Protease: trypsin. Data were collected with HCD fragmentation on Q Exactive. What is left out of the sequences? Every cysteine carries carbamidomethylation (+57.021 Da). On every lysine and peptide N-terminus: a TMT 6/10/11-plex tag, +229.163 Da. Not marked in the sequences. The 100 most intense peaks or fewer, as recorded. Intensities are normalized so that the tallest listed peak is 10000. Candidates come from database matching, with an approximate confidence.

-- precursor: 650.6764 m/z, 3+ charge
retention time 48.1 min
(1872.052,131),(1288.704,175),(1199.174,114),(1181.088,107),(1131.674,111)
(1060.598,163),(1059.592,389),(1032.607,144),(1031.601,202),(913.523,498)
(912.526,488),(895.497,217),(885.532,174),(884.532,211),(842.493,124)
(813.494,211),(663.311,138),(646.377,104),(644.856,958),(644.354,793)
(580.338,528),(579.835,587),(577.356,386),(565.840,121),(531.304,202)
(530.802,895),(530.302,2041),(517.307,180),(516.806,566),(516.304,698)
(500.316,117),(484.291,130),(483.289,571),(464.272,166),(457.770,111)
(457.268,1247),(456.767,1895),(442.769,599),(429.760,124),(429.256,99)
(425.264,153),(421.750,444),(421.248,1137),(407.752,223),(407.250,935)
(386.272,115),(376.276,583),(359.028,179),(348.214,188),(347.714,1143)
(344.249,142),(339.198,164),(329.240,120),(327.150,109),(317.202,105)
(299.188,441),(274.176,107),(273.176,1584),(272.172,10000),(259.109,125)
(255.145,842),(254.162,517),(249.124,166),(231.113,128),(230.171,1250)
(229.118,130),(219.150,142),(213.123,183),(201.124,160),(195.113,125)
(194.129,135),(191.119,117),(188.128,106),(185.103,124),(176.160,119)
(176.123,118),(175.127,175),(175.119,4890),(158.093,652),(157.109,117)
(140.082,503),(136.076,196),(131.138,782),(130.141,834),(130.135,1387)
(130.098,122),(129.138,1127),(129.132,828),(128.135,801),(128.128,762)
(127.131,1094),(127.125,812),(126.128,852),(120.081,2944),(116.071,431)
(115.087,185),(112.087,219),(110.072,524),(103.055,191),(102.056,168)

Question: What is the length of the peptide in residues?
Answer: Number of residues: 15.

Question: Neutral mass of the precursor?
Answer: Evaluating 3 × (m/z − 1.00728) gives 1949.007 Da.

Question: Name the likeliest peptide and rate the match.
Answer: RGGPPFAFVEFEDPR
Probability correct: 99%
Other possibilities: none found

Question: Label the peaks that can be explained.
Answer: y1 at 175.119; y2 at 272.172; y5 at 663.311; b1 at 386.272; b3 at 500.316; b4(2+) at 299.188; b5(2+) at 347.714; b6(2+) at 421.248; b7 at 912.526; b7(2+) at 456.767; b8 at 1059.592; b8(2+) at 530.302; b9(2+) at 579.835; b10(2+) at 644.354; y1-H2O at 157.109; y1-NH3 at 158.093; y2-H2O at 254.162; y2-NH3 at 255.145; b3-NH3 at 483.289; b5-NH3(2+) at 339.198; b7-NH3 at 895.497; a7 at 884.532; a8 at 1031.601; int. PP at 195.113; int. VE-CO at 201.124; int. VE at 229.118; E immonium at 102.056; R-NH3 immonium at 112.087; F immonium at 120.081; intact tag at 230.171; tag reporter at 126.128; tag reporter at 127.125; tag reporter at 127.131; tag reporter at 128.128; tag reporter at 128.135; tag reporter at 129.132; tag reporter at 129.138; tag reporter at 130.135; tag reporter at 130.141; tag reporter at 131.138; y1 M+1 at 176.123; y2 M+1 at 273.176; b5(2+) M+1 at 348.214; b6(2+) M+1 at 421.750; b7(2+) M+1 at 457.268; b7(2+) M+2 at 457.770; b3-NH3 M+1 at 484.291; b8(2+) M+1 at 530.802; b8(2+) M+2 at 531.304; b9(2+) M+1 at 580.338; b10(2+) M+1 at 644.856; a7 M+1 at 885.532; b7 M+1 at 913.523; a8 M+1 at 1032.607; b8 M+1 at 1060.598